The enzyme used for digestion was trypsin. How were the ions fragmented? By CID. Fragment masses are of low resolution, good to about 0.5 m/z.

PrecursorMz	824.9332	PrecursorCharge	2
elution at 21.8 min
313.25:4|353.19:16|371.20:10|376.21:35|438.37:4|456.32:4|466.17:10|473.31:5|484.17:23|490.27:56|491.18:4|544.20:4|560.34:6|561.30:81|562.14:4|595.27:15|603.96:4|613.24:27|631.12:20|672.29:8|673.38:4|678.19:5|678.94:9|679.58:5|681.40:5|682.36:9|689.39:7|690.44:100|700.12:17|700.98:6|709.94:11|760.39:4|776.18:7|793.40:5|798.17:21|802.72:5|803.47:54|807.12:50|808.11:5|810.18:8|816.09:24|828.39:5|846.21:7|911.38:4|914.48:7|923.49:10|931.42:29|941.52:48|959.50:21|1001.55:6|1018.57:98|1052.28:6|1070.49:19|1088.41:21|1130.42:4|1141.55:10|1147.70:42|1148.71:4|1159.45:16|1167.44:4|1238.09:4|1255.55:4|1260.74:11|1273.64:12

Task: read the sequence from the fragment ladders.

The precursor sits at m/z 824.9332 with charge 2+, so the neutral mass is 1647.852 Da.

The y series goes from the C-terminus, and its starting value is water plus a proton (19.018):
y1 376.21: +357.19 = K(+229.16)
y2 490.27: +114.06 = N
y3 561.30: +71.03 = A
y4 690.44: +129.14 = E
y5 803.47: +113.03 = L/I
y6 931.42: +127.95 = Q
y7 1018.57: +87.15 = S
y8 1147.70: +129.13 = E
y9 1260.74: +113.04 = L/I
Beyond the last y ion, up to the whole peptide (MH+): 388.12 = unidentified residues

b-ion series, N-terminus onward, starting at 1.007 (a proton):
b ion 846.21: +845.20 = unidentified residues
b ion 959.50: +113.29 = L/I
b ion 1088.41: +128.91 = E
b ion 1159.45: +71.04 = A
b ion 1273.64: +114.19 = N
The whole peptide (MH+ - H2O) lies 357.21 above the last b ion, matching K(+229.16)

Together the steps give [388.12 Da]LESQLEANK(+229.16), with each open stretch written as its mass. Leu and Ile weigh the same, so both are written L.

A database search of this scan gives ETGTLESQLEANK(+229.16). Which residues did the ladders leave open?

388.12 = ETGT (calculated 388.159)
The peptide's calculated mass is 1647.852 Da.

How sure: firm, 99%
Fragment ions: 371.20 b4-H2O, 376.21 y1, 466.17 y6(2+), 473.31 y2-NH3, 484.17 b5-H2O, 490.27 y2, 491.18 y2 13C, 561.30 y3, 562.14 y3 13C, 613.24 b6-H2O, 631.12 b6 or y9(2+), 681.40 y10(2+), 690.44 y4, 709.94 y11(2+), 760.39 y12(2+), 803.47 y5, 816.09 parent-H2O(2+), 828.39 b8-H2O, 846.21 b8, 914.48 y6-NH3, 931.42 y6, 941.52 b9-H2O, 959.50 b9, 1001.55 y7-NH3, 1018.57 y7, 1070.49 b10-H2O, 1088.41 b10, 1141.55 b11-H2O, 1147.70 y8, 1148.71 y8 13C, 1159.45 b11, 1255.55 b12-H2O, 1260.74 y9, 1273.64 b12